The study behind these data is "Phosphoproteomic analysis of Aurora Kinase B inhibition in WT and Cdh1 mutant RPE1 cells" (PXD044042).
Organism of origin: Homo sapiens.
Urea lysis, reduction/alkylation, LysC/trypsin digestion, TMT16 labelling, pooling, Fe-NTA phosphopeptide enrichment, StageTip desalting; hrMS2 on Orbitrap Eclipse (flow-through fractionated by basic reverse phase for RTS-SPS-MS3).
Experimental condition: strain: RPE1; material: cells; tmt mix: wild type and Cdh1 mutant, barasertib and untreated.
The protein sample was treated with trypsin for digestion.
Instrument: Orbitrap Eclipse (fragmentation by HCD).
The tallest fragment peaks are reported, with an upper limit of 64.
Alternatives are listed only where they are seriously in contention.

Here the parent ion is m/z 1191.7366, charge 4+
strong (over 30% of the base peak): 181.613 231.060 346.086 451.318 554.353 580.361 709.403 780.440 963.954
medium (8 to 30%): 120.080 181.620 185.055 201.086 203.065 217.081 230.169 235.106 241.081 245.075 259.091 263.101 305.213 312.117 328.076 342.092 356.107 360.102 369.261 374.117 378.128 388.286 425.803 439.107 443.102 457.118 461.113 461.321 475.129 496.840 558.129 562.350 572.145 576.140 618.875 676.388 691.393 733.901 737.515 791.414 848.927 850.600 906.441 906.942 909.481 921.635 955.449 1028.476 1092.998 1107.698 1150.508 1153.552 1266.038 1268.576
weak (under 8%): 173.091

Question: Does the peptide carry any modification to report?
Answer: Yes, the peptide is modified: a TMTpro tag on the N-terminus, a TMTpro tag on K1 and a TMTpro tag on K33.

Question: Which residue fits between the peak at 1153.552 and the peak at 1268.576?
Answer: The gap is 115.024, which matches aspartate (D), residue mass 115.027.

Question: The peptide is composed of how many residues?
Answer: It contains 33 residues.

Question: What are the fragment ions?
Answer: 120.080 F immonium, 173.091 int(EA-CO), 201.086 int(EA), 203.065 int(DD-CO), 217.081 int(DE-CO), 231.060 int(DD), 235.106 int(DF-CO), 241.081 int(EE-H2O), 245.075 int(DE), 259.091 int(EE), 263.101 int(DF), 305.213 tag ion, 342.092 int(DED-H2O), 346.086 int(DDD), 356.107 int(DEE-H2O), 360.102 int(DED), 369.261 b1^2, 374.117 int(DEE), 378.128 int(DDF), 425.803 b2^2, 451.318 y1, 461.113 int(DDDD), 461.321 b3^2, 475.129 int(DEDD), 496.840 b4^2, 554.353 b5^2, 562.350 y2-H2O, 580.361 y2, 618.875 b6^2, 676.388 b7^2, 691.393 y3-H2O, 709.403 y3, 733.901 b8^2, 737.515 b1, 780.440 y4, 791.414 b9^2, 848.927 b10^2, 850.600 b2, 906.441 b11^2, 906.942 b11^2 isotope, 909.481 y5, 921.635 b3, 955.449 b12-NH3^2, 963.954 b12^2, 1028.476 b13^2, 1092.998 b14^2, 1107.698 b5, 1150.508 b15^2, 1153.552 y7, 1268.576 y8

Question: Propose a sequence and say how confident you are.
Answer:
1) (tmtpro)-K(tmtpro)LAADEDDDDDDEEDDDEDDDDDDFDDEEAEEK(tmtpro) | very strong, 99%